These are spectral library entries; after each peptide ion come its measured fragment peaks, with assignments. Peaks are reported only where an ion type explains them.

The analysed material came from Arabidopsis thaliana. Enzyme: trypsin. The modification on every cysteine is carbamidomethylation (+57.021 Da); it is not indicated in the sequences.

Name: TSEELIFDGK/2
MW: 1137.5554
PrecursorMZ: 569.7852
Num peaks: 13
147.112 18 y1+
161.092 64 a2+
171.079 41 b2-H2O+
189.086 50 b2+
204.134 37 y2+
300.118 32 b3-H2O+
372.177 22 internal EEL
466.231 100 y4+
579.314 53 y5+
692.393 62 y6+
803.431 24 y7-H2O+
821.436 63 y7+
950.477 58 y8+
Probability correct: 99%

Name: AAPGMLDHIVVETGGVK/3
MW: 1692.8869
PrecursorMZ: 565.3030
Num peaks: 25
143.081 12 b2+
147.112 12 y1+
155.079 18 internal PG
246.181 4 y2+
286.120 8 internal PGM
303.203 4 y3+
360.220 8 y4+
366.177 7 internal LDH
461.268 16 y5+
497.214 5 internal MLDH
514.231 25 internal PGMLD
517.944 100 y15+++
519.800 17 y10++
577.313 9 y11++
590.320 28 y6+
633.849 10 y12++
651.290 61 internal PGMLDH
689.378 65 y7+
699.372 18 y13++
727.885 96 y14++
776.409 77 y15++
788.447 100 y8+
901.537 30 y9+
1038.591 6 y10+
1153.627 6 y11+
Probability correct: 99%

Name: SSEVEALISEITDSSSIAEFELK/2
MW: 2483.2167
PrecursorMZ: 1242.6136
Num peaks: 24
229.118 6 internal EV
260.198 5 y2+
286.106 5 b3-H2O+
300.155 4 internal VEA
304.115 4 b3+
314.172 4 internal EAL
403.181 7 b4+
536.309 9 y4+
585.255 10 b6-H2O+
603.262 23 b6+
665.354 6 y5+
698.336 15 b7-H2O+
716.348 29 b7+
736.385 22 y6+
829.427 14 b8+
1023.546 8 y9+
1045.510 6 b10+
1110.568 10 y10+
1225.597 23 y11+
1326.642 48 y12+
1439.729 35 y13+
1568.775 22 y14+
1655.805 100 y15+
1768.876 39 y16+
Probability correct: 99%

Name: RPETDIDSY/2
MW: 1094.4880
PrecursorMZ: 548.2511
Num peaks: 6
182.081 55 y1+
269.113 34 y2+
599.278 96 b5+
712.363 14 b6+
827.388 100 b7+
914.424 38 b8+
Probability correct: 99%

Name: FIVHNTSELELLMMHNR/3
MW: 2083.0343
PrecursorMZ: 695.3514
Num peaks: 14
175.120 12 y1+
233.164 29 a2+
252.107 15 internal HN
261.161 13 b2+
426.219 31 y3+
557.263 44 y4+
642.346 22 b11++
688.296 100 y5+
801.384 62 y6+
910.444 26 b8-H2O+
914.474 27 y7+
928.449 21 b8+
1170.575 31 b10+
1283.640 21 b11+
Probability correct: 99%

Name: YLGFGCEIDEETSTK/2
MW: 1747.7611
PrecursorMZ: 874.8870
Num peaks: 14
147.113 7 y1+
205.096 10 internal GF
249.159 71 a2+
277.154 23 b2+
334.176 38 b3+
436.233 18 y4+
565.289 17 y5+
736.807 34 y13++
809.352 52 y7+
866.375 19 precursor-NH3++
922.438 27 y8+
1051.490 16 y9+
1268.524 100 y11+
1472.607 87 y13+
Probability correct: 99%